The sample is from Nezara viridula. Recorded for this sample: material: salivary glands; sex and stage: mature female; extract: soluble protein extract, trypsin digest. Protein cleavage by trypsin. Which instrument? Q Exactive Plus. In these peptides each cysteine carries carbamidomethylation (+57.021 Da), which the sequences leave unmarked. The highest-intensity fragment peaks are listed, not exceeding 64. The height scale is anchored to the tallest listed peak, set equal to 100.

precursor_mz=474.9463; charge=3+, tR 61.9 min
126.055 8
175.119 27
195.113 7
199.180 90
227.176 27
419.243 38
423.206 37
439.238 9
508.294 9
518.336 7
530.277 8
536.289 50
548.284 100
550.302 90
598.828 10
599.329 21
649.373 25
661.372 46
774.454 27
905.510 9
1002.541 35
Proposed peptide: IIPPPMLIEMLR
Certainty: high
Formula: C66H115N15O15S2
Monoisotopic mass: 1421.8139 Da
Precursor mass error: +2.3 ppm
Share of listed intensity explained: 93%
Bonds covered: 9 of 11
Neutral mass: 1421.817 Da
Assigned peaks:
- y1, 175.119
- internal PP, 195.113
- a2, 199.180
- b2, 227.176
- y3, 419.243
- internal PPPM, 423.206
- internal PPML, 439.238
- b5, 518.336
- y4-H2O, 530.277
- internal PPPML, 536.289
- y4, 548.284
- y9 2+, 550.302
- y10 2+, 598.828
- b6, 649.373
- y5, 661.372
- y6, 774.454
- y8, 1002.541